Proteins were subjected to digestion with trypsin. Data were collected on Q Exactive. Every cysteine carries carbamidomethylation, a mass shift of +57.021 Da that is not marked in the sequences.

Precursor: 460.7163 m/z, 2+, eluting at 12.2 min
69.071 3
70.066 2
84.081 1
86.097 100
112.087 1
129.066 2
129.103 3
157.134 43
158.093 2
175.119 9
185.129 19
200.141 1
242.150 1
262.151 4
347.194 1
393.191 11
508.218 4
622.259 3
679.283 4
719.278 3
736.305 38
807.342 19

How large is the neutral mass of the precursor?
919.418 Da, where the mass equals 2 times (m/z − 1.00728).

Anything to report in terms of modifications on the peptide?
No reportable modification.

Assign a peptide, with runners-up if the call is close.
IAGGNDMSR
Probability: 99%

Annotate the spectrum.
86.097 imm L/I, 112.087 imm R-17, 129.066 AG internal, 157.134 a2, 158.093 y1-17, 175.119 y1, 185.129 b2, 242.150 b3, 262.151 y2, 393.191 y3, 508.218 y4, 622.259 y5, 679.283 y6, 719.278 y7-17, 736.305 y7, 807.342 y8